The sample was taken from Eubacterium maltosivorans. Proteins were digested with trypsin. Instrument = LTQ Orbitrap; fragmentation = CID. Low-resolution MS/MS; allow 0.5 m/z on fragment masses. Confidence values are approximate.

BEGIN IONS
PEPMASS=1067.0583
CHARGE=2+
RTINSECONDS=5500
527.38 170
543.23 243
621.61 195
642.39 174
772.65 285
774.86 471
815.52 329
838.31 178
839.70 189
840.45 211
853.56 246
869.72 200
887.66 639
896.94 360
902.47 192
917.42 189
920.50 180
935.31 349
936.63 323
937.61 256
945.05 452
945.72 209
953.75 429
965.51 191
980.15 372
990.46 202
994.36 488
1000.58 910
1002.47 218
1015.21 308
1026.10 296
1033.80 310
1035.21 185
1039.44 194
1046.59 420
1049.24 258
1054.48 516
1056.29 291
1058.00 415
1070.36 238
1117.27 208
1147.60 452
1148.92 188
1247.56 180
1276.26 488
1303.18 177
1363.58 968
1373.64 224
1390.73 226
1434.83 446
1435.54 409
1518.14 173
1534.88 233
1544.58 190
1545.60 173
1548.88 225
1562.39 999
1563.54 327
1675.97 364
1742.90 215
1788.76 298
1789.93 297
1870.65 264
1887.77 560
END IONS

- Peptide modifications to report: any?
  No.

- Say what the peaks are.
  1000.58	y9
1147.60	y10 +F
1276.26	y11 +E
1363.58	y12 +S
1434.83	y13 +A
1548.88	y14 +N
774.86	y14^2
896.94	y16^2 +ED
953.75	y17^2 +N
1390.73	b12
1562.39	b14 +GD
838.31	b15^2 +I
1788.76	b16 +L
1887.77	b17 +V
840.45	b8-NH3
1373.64	b12-NH3
1544.58	b14-H2O
1058.00	precursor-H2O^2
1563.54	b14 isotope
1789.93	b16 isotope

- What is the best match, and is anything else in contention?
  - LINEDNASEFKEGDILVVK | 99%

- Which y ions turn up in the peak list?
  y9, y10, y11, y12, y13, y14, y16 and y17.

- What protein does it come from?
  Pyruvate kinase (pyk, A0A4P9C721), residues 490 to 508.

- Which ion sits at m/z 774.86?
  At m/z 774.86 the ion is y14^2, which denotes the last 14 residues (NASEFKEGDILVVK), charge 2+.

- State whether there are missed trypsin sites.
  Cleavage did not occur after K11; the total is 1.